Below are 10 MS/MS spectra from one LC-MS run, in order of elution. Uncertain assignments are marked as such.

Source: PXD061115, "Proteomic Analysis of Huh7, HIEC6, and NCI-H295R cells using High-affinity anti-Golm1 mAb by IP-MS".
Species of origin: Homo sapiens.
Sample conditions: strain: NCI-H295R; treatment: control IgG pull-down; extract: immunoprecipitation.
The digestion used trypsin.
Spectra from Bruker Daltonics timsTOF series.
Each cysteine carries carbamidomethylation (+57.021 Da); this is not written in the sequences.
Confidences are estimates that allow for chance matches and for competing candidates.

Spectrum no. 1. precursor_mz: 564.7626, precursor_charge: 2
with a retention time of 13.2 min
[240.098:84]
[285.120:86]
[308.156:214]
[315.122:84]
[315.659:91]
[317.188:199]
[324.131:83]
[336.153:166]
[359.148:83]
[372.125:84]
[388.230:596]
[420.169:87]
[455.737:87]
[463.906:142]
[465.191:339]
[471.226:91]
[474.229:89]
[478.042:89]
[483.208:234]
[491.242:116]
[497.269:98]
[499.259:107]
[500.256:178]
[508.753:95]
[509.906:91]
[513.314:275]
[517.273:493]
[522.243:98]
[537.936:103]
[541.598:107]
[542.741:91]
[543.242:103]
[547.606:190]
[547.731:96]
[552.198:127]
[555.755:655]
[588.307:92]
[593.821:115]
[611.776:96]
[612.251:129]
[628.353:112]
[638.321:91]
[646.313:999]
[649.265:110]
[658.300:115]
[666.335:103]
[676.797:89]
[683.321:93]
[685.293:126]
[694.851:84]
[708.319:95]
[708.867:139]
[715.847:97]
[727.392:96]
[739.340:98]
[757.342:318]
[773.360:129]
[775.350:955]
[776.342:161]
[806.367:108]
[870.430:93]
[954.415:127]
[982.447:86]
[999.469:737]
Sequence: EQ(-nh3)LEEEAAAR
Confidence in the match: more likely than not, 65%
Peak assignments: 317.188: y3; 336.153: b3-H2O; 388.230: y4; 465.191: b4-H2O; 483.208: b4; 491.242: y9-H2O++; 499.259: y5-H2O; 500.256: y5-NH3; 517.273: y5; 555.755: p-H2O++; 612.251: b5; 646.313: y6; 757.342: y7-H2O; 775.350: y7; 870.430: y8-H2O; 954.415: b9; 982.447: y9-NH3; 999.469: y9

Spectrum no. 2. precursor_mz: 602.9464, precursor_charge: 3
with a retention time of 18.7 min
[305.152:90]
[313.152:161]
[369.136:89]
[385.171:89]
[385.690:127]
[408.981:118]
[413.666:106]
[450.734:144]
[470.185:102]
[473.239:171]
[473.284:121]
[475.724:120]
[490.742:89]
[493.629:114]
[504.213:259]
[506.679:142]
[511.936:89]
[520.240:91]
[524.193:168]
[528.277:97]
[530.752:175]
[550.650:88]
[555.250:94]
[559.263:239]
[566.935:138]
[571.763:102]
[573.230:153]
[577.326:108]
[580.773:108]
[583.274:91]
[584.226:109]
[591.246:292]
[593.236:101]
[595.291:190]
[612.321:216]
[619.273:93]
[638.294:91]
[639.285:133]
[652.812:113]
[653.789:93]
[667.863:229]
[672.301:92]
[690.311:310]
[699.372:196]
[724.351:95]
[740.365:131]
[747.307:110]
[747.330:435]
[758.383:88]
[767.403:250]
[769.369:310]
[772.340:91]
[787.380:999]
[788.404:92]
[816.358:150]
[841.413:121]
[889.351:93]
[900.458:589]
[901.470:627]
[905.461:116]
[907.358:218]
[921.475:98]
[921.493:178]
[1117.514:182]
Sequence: KMEDSVGCLET(-h2o)AEEVK
Confidence in the match: less likely, 15%
Other candidates: KMEDSVGCLE(-h2o)TAEEVK [less likely, 5%]; KMEDSVGCLETAE(-h2o)EVK [less likely, 5%]; KMEDSVGCLETAEE(-h2o)VK [less likely, 5%]
Peak assignments (top candidate): 450.734: y8++; 504.213: b4; 530.752: y9++; 559.263: y10++; 573.230: b5-H2O; 591.246: b5; 672.301: b6-H2O; 690.311: b6; 747.330: b7; 769.369: y7-H2O; 787.380: y7; 889.351: b8-H2O; 900.458: y8; 907.358: b8; 1117.514: y10

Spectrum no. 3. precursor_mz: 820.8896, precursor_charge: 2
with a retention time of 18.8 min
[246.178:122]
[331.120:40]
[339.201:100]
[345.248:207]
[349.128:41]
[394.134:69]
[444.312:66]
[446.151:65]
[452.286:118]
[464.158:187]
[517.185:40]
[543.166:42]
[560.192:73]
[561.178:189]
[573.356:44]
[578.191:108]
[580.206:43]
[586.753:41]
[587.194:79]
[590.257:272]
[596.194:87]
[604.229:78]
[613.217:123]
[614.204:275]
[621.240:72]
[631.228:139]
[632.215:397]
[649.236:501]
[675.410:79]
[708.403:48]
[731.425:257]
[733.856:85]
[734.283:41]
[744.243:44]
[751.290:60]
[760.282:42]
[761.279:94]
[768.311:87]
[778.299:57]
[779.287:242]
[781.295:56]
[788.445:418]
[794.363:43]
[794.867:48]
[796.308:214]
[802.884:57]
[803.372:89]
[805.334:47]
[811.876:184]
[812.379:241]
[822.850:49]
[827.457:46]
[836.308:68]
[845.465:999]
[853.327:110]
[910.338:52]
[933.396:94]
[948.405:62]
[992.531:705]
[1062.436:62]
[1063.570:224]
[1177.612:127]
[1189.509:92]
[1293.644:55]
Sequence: (+26)-IQALQQQADEAEDR
Confidence in the match: less likely, 35%
Peak assignments: 339.201: b3; 452.286: b4; 586.753: y10-NH3++; 708.403: b6; 734.283: y6; 805.334: y7; 812.379: p-NH3++; 933.396: y8; 1189.509: y10

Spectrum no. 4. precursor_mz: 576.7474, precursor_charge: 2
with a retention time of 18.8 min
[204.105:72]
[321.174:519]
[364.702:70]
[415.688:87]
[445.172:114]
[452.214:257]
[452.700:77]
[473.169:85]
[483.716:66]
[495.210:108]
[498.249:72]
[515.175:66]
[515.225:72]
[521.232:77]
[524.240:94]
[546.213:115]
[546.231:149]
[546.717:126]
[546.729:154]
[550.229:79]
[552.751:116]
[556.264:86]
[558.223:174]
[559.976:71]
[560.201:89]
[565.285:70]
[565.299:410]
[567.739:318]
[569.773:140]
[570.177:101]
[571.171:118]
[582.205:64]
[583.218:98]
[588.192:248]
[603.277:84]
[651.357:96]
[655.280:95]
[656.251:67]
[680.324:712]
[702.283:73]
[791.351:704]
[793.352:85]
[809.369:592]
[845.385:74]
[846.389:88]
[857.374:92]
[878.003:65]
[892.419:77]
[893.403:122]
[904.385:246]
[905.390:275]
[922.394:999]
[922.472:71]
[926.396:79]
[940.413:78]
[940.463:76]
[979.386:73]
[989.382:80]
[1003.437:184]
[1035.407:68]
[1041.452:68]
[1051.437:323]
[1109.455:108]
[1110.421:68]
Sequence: no peptide assigned

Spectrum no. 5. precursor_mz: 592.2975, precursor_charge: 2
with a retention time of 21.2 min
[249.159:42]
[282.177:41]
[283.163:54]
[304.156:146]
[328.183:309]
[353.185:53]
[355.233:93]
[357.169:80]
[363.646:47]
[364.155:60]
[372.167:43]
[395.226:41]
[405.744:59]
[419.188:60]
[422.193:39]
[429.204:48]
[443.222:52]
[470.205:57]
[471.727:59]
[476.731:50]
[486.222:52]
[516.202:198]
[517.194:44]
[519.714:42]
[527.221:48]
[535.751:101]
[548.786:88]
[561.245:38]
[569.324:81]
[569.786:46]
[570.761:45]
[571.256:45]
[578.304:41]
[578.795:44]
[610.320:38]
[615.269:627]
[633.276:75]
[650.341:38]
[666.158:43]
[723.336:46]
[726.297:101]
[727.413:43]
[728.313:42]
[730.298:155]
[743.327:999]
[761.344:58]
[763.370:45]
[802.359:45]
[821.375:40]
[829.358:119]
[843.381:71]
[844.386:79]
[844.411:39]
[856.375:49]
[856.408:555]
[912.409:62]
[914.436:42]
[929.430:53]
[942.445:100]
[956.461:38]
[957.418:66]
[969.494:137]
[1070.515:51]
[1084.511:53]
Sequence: DVLLQVD(-h2o)DER
Confidence in the match: highly likely, 85%
Other candidates: DVLLQVDD(-h2o)ER [less likely, 5%]
Peak assignments (top candidate): 304.156: y2; 328.183: b3; 355.233: int. LLQ; 372.167: y6++; 419.188: y3; 516.202: y4; 569.324: b5; 615.269: y5; 726.297: y6-NH3; 743.327: y6; 856.408: y7; 969.494: y8

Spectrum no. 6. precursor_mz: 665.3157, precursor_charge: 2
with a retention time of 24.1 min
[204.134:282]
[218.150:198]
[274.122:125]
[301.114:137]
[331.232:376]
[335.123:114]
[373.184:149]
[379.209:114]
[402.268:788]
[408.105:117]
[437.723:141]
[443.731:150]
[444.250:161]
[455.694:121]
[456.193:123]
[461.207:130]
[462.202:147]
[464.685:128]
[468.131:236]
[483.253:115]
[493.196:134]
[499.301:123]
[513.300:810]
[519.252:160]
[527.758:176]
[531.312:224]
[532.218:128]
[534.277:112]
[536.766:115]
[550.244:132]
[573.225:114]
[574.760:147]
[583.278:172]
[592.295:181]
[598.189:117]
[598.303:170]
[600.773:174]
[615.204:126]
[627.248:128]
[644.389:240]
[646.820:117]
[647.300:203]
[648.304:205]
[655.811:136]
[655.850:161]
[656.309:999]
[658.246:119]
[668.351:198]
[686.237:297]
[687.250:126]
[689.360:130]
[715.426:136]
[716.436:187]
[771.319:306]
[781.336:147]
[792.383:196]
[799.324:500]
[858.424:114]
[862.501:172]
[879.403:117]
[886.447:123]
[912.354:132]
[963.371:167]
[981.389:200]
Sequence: EQADFALEALAK plus an aluminium ion in place of three protons (+23.958 Da), site not determined
Confidence in the match: about even, 45%
Other candidates: EQADFAIEALAK and an aluminium ion in place of three protons (+23.958 Da), position not fixed by the fragments [about even, 45%]
Peak assignments (top candidate): 218.150: y2; 331.232: y3; 402.268: y4; 468.131: b4; 513.300: y5-H2O; 531.312: y5; 615.204: b5; 644.389: y6; 656.309: p-H2O++; 686.237: b6; 715.426: y7; 771.319: a7; 799.324: b7; 862.501: y8; 981.389: b9-H2O

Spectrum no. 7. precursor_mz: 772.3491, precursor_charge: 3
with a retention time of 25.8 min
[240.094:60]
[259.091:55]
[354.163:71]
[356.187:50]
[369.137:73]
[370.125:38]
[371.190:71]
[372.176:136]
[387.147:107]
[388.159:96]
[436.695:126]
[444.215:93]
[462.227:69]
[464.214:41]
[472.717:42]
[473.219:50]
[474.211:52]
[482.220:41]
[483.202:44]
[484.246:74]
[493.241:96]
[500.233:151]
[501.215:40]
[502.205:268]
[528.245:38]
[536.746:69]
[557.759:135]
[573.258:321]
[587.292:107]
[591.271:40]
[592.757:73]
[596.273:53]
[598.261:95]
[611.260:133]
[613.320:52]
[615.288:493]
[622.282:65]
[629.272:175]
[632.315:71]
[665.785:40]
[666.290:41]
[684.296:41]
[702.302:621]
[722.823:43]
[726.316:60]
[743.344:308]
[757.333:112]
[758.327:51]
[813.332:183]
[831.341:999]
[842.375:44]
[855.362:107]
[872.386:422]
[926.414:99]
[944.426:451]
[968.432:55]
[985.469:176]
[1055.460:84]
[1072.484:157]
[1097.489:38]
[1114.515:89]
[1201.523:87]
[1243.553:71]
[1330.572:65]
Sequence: no peptide assigned

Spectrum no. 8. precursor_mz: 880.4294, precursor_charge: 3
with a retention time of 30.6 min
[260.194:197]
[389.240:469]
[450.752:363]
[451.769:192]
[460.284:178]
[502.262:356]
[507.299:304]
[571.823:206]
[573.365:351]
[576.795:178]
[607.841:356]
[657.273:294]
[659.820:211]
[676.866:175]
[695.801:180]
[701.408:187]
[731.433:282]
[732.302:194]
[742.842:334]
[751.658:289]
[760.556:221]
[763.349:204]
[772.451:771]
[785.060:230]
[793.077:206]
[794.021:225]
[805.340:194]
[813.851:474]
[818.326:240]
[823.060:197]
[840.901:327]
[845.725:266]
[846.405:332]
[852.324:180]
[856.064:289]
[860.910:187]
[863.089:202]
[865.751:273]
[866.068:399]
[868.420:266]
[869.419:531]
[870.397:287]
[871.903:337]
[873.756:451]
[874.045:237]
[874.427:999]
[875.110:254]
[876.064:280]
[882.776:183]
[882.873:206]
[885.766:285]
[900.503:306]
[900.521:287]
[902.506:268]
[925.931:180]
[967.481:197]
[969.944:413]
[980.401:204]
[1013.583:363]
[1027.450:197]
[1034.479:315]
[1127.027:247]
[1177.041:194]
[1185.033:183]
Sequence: KLEGDSTDLSDQIAELQAQIAELK and an aluminium ion in place of three protons (+23.958 Da), position not fixed by the fragments
Confidence in the match: about even, 40%
Peak assignments: 260.194: y2; 389.240: y3; 460.284: y4; 507.299: y9++; 571.823: y10++; 573.365: y5; 657.273: b12++; 701.408: y6; 772.451: y7; 805.340: b15-NH3++; 813.851: b15++; 852.324: b8-H2O; 870.397: b16++; 874.427: p-H2O+++; 900.521: y8; 925.931: b17-NH3++; 969.944: b18++; 1013.583: y9

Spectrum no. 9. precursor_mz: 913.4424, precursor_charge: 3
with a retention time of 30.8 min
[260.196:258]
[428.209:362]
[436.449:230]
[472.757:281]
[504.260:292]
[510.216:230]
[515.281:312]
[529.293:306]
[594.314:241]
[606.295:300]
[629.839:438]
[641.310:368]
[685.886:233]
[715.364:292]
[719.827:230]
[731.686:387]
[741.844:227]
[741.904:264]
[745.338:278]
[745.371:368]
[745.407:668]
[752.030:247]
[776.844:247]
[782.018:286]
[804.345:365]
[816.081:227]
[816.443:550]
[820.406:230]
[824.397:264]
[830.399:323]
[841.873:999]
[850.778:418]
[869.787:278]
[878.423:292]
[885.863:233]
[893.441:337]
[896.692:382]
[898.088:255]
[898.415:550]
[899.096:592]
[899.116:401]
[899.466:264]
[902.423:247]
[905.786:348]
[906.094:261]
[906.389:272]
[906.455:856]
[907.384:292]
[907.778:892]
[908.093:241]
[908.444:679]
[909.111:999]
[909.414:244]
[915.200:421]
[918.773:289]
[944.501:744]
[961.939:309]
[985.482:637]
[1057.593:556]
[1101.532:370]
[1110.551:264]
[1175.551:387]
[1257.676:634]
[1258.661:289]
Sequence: no peptide assigned

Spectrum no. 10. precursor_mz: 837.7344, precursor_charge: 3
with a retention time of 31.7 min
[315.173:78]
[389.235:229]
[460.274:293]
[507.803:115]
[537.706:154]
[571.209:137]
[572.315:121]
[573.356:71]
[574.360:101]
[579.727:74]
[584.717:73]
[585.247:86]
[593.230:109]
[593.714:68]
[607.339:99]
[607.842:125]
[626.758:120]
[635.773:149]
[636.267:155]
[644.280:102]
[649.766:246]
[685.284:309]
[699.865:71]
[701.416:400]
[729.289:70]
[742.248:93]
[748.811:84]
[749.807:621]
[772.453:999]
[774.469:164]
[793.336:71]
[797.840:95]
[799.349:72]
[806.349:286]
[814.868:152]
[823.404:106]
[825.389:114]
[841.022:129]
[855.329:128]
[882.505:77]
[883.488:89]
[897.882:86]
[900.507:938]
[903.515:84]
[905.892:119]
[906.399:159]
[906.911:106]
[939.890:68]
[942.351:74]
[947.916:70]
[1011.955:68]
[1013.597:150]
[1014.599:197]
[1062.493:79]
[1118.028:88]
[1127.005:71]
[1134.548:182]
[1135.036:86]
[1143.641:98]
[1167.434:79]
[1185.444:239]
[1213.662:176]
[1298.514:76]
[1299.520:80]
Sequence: LEGDSTDLSDQIAELQAQIAELK and an aluminium ion in place of three protons (+23.958 Da), position not fixed by the fragments
Confidence in the match: highly likely, 90%
Peak assignments: 389.235: y3; 460.274: y4; 573.356: y5; 607.339: y11++; 607.842: y11++ iso1; 701.416: y6; 742.248: b7; 772.453: y7; 855.329: b8; 882.505: y8-H2O; 883.488: y8-NH3; 900.507: y8; 942.351: b9; 1013.597: y9; 1135.036: y21++; 1167.434: b11-H2O; 1185.444: b11; 1213.662: y11; 1298.514: b12; 1299.520: b12 iso1